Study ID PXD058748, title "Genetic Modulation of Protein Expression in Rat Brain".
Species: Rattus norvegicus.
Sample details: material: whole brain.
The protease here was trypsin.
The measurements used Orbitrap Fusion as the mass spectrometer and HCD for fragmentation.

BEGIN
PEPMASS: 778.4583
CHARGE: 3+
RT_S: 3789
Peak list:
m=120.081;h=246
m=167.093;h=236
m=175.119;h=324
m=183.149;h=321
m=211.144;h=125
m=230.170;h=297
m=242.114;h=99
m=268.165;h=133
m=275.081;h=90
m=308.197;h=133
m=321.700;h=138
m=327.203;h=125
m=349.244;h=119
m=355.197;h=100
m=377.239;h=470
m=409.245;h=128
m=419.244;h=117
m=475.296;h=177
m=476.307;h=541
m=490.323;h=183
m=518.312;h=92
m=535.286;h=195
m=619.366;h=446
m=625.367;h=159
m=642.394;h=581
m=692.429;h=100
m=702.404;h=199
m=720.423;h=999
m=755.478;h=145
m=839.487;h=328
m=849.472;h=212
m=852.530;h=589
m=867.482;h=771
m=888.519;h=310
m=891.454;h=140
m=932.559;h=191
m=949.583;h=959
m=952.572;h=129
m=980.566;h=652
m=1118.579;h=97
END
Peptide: (tmt)-FLETFLPLGHPPLPGSLLR
Probability correct: 0.99
Formula: C110[13C]4H178N25[15N]O26 | Calculated monoisotopic mass: 2332.3510 Da | Cleavages seen: 10 of 18 | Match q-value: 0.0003 | From protein: Glutathione hydrolase 7 (Ggt7, Q99MZ4) | Residues: 288-306
Ions assigned: 120.081: imm. F, 175.119: y1, 183.149: internal LP-CO, 211.144: internal LP, 230.170: tag ion, 242.114: internal PGS, 268.165: internal PLG, 308.197: internal PPL, 321.700: y6 2+, 349.244: a1, 355.197: internal LPGS, 377.239: b1, 475.296: y9 2+, 490.323: b2, 619.366: b3, 625.367: y6-NH3, 642.394: y6, 702.404: b4-H2O, 755.478: y7, 839.487: a5, 849.472: b5-H2O, 852.530: y8, 867.482: b5, 932.559: y9-NH3, 949.583: y9, 952.572: a6, 980.566: b6